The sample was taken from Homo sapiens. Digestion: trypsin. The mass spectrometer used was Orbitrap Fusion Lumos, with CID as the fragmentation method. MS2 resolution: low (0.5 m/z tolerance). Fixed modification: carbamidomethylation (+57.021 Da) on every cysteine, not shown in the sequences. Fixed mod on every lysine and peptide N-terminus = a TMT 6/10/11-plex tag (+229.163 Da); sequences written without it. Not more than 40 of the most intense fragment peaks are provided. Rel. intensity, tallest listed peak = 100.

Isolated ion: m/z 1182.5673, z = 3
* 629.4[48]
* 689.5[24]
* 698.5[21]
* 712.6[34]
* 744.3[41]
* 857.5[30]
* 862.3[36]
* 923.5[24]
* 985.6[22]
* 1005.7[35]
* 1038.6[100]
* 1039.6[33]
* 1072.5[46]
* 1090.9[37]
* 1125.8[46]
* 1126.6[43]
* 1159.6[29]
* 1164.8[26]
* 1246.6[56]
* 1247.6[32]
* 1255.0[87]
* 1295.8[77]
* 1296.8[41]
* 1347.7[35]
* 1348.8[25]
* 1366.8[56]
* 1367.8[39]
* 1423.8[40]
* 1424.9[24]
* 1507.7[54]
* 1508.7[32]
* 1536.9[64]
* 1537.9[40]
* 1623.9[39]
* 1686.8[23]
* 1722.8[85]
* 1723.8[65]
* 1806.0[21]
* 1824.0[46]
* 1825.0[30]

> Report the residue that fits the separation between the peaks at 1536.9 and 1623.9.
A residue mass of 87.0, that of serine (S), matches the observed gap of 87.0.

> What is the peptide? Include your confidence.
#1 IGTSTSFDSGIAGLSSISQCTSSSQLDETSHR [0.99]

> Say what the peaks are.
y5: 629.4
y6: 744.3
y7: 857.5
y8: 985.6
y9: 1072.5
y10: 1159.6
y11: 1246.6
y12: 1347.7
y13: 1507.7
y15: 1722.8
y18^2: 1005.7
y20^2: 1090.9
y24^2: 1255.0
b5: 689.5
b7: 923.5
b8: 1038.6
b11: 1295.8
b12: 1366.8
b13: 1423.8
b14: 1536.9
b15: 1623.9
b17: 1824.0
b17-H2O: 1806.0
b9 or y21^2: 1125.8
b8 13C: 1039.6
y11 13C: 1247.6
b11 13C: 1296.8
b12 13C: 1367.8
b13 13C: 1424.9
y13 13C: 1508.7
b14 13C: 1537.9
y15 13C: 1723.8
b17 13C: 1825.0

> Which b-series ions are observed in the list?
b5, b7, b8, b11, b12, b13, b14, b15 and b17.

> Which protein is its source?
Kinesin-like protein KIF20A (KIF20A, O95235), residues 251 to 282.